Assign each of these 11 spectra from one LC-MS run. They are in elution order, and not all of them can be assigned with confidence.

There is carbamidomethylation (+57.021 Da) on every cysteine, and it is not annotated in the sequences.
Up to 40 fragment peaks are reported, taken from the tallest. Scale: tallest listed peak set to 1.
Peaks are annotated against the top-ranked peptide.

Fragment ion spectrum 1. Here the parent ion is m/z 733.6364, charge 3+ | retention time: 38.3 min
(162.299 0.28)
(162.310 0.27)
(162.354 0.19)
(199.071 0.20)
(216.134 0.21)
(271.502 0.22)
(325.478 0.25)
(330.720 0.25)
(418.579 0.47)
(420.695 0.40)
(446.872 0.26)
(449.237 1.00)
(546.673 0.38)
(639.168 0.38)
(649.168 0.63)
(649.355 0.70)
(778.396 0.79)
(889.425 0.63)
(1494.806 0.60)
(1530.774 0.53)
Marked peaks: {"y5": 449.237, "y7 +SL": 649.355, "y8 +E": 778.396, "y2-H2O": 216.134, "y9-NH3": 889.425}
Peptide candidates:
* KS(ph)SSFEDTDTDQESLSGASK, speculative
* KSSS(ph)FEDTDTDQESLSGASK, speculative
* KSS(ph)SFEDTDTDQESLSGASK, speculative
* KSSSFEDT(ph)DTDQESLSGASK, speculative
The site of the modification is ambiguous.
Measured neutral mass: 2197.887 Da

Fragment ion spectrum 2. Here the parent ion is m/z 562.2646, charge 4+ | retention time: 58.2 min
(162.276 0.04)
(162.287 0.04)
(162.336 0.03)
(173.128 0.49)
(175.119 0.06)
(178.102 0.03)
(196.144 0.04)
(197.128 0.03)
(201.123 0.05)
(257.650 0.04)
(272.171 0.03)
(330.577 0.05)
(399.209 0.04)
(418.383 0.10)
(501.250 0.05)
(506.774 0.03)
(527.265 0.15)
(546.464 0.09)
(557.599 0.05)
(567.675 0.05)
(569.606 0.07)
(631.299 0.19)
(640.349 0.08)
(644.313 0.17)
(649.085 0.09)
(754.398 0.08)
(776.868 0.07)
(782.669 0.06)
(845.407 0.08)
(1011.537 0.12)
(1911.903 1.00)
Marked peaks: {"y1 +R": 175.119, "y3 +SH": 399.209, "y4 +Q": 527.265, "y5 +I": 640.349, "y6 +N": 754.398, "y8 +EK": 1011.537, "b2 +SL": 201.123, "a2": 173.128}
Peptide candidates:
* SLQLHS(ph)WSSEEKNIQSHR, speculative
* SLQLHSWS(ph)SEEKNIQSHR, speculative
* SLQLHSWSS(ph)EEKNIQSHR, speculative
The site of the modification is ambiguous.
Measured neutral mass: 2245.029 Da

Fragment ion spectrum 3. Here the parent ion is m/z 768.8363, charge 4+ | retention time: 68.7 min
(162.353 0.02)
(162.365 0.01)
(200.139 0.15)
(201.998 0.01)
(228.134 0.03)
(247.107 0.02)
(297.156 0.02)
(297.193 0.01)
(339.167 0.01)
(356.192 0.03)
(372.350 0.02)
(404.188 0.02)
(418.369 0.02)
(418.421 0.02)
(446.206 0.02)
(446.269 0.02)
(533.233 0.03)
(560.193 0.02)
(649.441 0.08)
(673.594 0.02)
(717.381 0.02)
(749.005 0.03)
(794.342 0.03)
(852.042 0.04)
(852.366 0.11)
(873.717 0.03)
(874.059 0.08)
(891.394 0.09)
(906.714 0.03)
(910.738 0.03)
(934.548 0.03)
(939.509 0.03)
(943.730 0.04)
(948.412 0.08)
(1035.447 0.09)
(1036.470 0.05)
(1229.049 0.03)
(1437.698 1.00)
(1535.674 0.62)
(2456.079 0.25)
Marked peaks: {"y4": 404.188, "y5 +E": 533.233, "y8 +GGF": 794.342, "y9 +P": 891.394, "y9++": 446.206, "y10 +G": 948.412, "y11 +S": 1035.447, "b2 +NL": 228.134, "b3 +Q": 356.192, "y24-H3PO4": 2456.079, "b3-NH3": 339.167, "a2": 200.139, "internal PAQ": 297.156, "internal KPA": 297.193}
Peptide candidates:
* NLQYPDDS(ph)DDEKKPAQISGPGGFEGGDR, tentative
* NLQY(ph)PDDSDDEKKPAQISGPGGFEGGDR, speculative
The site of the modification is ambiguous.
Measured neutral mass: 3071.316 Da

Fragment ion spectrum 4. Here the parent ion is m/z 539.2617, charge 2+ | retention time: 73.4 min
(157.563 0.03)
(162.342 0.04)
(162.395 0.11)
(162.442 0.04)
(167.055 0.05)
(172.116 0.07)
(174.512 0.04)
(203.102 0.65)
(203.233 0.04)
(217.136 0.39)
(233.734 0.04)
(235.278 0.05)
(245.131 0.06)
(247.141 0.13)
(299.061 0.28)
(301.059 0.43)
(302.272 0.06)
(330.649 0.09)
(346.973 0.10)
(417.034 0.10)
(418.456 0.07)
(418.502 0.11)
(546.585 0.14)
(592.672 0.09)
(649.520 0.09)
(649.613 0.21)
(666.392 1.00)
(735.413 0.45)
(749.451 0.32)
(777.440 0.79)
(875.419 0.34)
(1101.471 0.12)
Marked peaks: {"y2 +PS": 203.102, "y6": 666.392, "b2 +ML": 245.131, "b7": 875.419, "y7-H3PO4": 735.413, "b7-H3PO4": 777.440, "a2": 217.136}
Peptide candidates:
* MLS(ph)PRPLPS, good
Calculated mass: 1076.5090 Da; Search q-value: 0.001; Measured neutral mass: 1076.509 Da; Order not shown by the fragments: M1-L2, P4-L7, P8-S9

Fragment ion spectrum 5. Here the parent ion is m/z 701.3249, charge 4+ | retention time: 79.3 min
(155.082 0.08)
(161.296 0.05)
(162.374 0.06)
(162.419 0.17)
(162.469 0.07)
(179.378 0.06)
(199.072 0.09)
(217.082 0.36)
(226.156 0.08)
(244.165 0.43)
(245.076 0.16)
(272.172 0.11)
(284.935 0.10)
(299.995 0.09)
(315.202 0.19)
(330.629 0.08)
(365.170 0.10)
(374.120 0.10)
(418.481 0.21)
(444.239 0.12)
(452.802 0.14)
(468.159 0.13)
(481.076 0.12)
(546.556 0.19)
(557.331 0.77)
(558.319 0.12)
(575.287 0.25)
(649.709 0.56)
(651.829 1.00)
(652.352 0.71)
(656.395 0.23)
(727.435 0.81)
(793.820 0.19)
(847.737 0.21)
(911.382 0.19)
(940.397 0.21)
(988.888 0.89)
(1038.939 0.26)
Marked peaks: {"y2 +PK": 244.165, "y3 +A": 315.202, "y4 +E": 444.239, "y5 +L": 557.331, "y6 +V": 656.395, "y7 +A": 727.435, "b2 +DE": 245.076, "b3 +E": 374.120, "b18++": 988.888, "y2-H2O": 226.156, "b17-H3PO4++": 911.382, "a2": 217.082}
Peptide candidates:
* DEEGS(ph)PERAPNTHFSNAGVAVLEAPK, fair
* DEEGSPERAPNTHFS(ph)NAGVAVLEAPK, speculative
* DEEGSPERAPNT(ph)HFSNAGVAVLEAPK, speculative
The site of the modification is ambiguous.
Measured neutral mass: 2801.270 Da

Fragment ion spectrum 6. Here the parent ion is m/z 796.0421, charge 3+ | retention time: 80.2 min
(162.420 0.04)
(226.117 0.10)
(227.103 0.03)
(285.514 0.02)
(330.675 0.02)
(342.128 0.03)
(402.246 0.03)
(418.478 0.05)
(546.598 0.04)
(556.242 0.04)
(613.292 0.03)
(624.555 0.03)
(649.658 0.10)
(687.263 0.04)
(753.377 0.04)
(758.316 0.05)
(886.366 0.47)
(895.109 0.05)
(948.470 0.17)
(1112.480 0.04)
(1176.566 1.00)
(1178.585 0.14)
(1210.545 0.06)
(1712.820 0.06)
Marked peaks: {"y3 +LNR": 402.246, "y9": 948.470, "y11 +PM": 1176.566, "b8": 886.366, "b10++ +PQ": 556.242, "b11 +V": 1210.545, "internal QP": 226.117}
Peptide candidates:
* DDYGHVAQPQVPMGSSTVDLNR, good
Calculated mass: 2385.1019 Da; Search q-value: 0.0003; Measured neutral mass: 2385.104 Da; Order not shown by the fragments: D1-Q8, P9-Q10, P12-M13, G14-D19, L20-R22

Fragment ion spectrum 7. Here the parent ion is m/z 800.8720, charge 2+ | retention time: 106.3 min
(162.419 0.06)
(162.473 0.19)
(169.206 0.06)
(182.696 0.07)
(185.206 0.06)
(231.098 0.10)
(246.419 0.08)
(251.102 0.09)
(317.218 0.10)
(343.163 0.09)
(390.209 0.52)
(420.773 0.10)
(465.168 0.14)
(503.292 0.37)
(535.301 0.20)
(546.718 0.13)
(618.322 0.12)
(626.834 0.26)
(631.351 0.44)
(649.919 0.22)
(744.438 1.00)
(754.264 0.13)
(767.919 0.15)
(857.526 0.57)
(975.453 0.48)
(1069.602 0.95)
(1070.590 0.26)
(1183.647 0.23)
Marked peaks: {"y4": 390.209, "y5 +L": 503.292, "y6 +Q": 631.351, "y7 +L": 744.438, "y8 +I": 857.526, "y10 +PD": 1069.602, "y10++": 535.301, "y11 +N": 1183.647, "b2 +YS": 251.102, "y12-H3PO4++": 626.834}
Peptide candidates:
* YSS(ph)NPDILQLGTGR, good
Calculated mass: 1599.7294 Da; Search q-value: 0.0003; Measured neutral mass: 1599.729 Da; Order not shown by the fragments: Y1-S2, P5-D6, G11-R14

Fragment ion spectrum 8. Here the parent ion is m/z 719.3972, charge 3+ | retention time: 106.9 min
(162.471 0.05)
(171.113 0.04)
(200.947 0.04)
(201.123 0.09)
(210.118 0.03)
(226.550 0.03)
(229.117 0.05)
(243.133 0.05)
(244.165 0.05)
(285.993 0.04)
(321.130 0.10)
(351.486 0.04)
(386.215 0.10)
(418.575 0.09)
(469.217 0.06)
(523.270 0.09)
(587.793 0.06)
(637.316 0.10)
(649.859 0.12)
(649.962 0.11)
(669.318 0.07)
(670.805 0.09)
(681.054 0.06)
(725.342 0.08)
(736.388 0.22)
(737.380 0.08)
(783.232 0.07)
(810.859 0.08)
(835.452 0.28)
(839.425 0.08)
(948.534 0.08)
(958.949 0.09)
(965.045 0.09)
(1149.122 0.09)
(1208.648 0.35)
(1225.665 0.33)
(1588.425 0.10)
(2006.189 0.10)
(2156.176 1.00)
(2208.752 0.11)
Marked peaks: {"y3 +PNR": 386.215, "y4 +H": 523.270, "y5 +N": 637.316, "y6 +V": 736.388, "y7 +V": 835.452, "y8 +I": 948.534, "y17+++": 681.054, "b2 +DI": 229.117, "b10": 1208.648, "a2": 201.123, "parent": 2156.176}
Peptide candidates:
* DILLRPELEEIVVNHPNR, good
Calculated mass: 2155.1750 Da; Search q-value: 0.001; Measured neutral mass: 2155.170 Da; Order not shown by the fragments: L3-E10, P16-R18

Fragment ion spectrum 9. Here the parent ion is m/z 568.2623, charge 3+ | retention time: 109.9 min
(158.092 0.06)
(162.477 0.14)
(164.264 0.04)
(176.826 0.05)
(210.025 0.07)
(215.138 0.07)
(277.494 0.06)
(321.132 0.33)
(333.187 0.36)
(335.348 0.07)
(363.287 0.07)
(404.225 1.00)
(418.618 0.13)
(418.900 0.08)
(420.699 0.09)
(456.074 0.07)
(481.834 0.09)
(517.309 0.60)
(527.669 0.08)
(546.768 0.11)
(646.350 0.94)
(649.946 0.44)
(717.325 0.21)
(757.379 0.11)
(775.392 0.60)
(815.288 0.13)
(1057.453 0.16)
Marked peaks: {"y3 +SAR": 333.187, "y4 +A": 404.225, "y5 +L": 517.309, "y6 +E": 646.350, "y7 +E": 775.392, "y1-NH3": 158.092, "y7-H2O": 757.379, "b7-H3PO4": 717.325}
Peptide candidates:
* SKS(ph)MTAELEELASAR, speculative
* S(ph)KSMTAELEELASAR, speculative
* SKSMT(ph)AELEELASAR, speculative
The site of the modification is ambiguous.
Measured neutral mass: 1701.765 Da

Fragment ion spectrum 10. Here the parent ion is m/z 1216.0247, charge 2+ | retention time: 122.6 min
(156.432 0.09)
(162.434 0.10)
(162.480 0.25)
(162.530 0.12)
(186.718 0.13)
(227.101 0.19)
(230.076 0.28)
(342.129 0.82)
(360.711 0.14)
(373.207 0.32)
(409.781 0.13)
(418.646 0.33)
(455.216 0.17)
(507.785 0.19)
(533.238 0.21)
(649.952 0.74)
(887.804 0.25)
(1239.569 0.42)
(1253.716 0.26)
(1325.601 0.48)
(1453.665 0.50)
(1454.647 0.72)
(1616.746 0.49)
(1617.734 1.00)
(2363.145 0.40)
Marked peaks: {"y3 +PEK": 373.207, "y4 +C": 533.238, "y11": 1325.601, "y13 +GA": 1453.665, "b2 +DN": 230.076, "internal PED": 342.129, "internal PEDL": 455.216}
Peptide candidates:
* DNMPEDLYGASSTLQFECPEK, good
Calculated mass: 2430.0355 Da; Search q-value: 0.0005; Measured neutral mass: 2430.035 Da; Order not shown by the fragments: D1-N2, M3-Y8, G9-A10, S11-E17, P19-K21

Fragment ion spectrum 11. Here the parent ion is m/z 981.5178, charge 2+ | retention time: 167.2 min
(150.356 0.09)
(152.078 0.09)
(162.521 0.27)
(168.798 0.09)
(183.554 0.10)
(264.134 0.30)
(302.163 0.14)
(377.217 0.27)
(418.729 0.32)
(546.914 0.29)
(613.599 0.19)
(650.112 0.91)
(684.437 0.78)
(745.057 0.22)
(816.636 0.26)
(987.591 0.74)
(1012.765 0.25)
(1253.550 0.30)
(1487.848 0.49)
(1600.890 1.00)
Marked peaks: {"y6": 684.437, "y9 +FGV": 987.591, "y13": 1487.848, "y14 +L": 1600.890, "b3-H3PO4": 264.134, "b4-H3PO4": 377.217}
Peptide candidates:
* S(ph)PPLPFQQFGVPLSVLR, good
Calculated mass: 1961.0176 Da; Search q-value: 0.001; Measured neutral mass: 1961.021 Da; Order not shown by the fragments: S1-P3, P5-Q8, F9-V11, P12-R17

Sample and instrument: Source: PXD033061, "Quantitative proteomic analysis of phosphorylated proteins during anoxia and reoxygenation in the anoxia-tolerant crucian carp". Sample from Carassius carassius. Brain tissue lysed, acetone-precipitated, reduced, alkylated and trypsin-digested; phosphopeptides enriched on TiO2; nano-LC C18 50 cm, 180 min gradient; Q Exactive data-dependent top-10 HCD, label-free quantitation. Sample conditions: material: brain; extract: phosphopeptides (TiO2 enrichment). Digestion: trypsin. The experiment used Q Exactive as its mass spectrometer.